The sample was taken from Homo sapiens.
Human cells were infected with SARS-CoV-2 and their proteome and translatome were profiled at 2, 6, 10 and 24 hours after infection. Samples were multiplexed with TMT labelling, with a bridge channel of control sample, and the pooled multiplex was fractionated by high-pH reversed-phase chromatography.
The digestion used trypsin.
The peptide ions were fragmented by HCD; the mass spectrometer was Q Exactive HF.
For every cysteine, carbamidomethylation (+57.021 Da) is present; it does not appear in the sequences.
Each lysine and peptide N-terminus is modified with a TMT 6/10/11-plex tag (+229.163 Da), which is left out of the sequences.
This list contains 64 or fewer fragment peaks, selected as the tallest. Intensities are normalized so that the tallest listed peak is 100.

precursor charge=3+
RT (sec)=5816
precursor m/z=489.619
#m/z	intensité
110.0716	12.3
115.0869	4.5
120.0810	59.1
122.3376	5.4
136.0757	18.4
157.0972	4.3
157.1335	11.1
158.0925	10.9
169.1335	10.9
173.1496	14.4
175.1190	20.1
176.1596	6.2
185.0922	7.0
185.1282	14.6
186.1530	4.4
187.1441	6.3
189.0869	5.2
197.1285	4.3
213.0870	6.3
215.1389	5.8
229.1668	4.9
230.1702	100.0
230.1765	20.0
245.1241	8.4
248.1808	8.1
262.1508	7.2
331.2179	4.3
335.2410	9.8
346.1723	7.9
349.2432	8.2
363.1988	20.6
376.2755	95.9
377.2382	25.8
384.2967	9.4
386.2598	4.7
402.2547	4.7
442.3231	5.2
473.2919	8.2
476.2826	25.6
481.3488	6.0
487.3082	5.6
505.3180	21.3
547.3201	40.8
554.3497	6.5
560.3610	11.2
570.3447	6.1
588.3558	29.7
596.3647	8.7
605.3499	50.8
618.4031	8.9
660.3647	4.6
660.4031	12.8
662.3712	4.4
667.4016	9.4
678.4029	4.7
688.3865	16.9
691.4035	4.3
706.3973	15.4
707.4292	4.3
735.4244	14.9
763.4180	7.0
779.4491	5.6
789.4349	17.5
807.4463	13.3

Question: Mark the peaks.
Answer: whole tag = 230.1702, imm F = 120.0810, b3 = 605.3499, y5 = 547.3201, b1 = 377.2382, y4 = 476.2826, y3 = 363.1988, y1 = 175.1190, b5-H2O = 789.4349, b4-H2O = 688.3865, b4 = 706.3973, b5 = 807.4463, y6 = 660.4031, y1-NH3 = 158.0925, y2-NH3 = 245.1241, a1 = 349.2432, y3-NH3 = 346.1723, y2 = 262.1508, a5 = 779.4491, a4 = 678.4029

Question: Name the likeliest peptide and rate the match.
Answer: FIDTTLAITSR
Match confidence: very strong

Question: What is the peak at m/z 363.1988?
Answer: m/z: 363.1988 | Ion: y3 | Description: the last 3 residues (TSR), charge 1+

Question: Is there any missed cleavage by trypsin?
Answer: No missed cleavages.

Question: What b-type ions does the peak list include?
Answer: b1, b3, b4 and b5.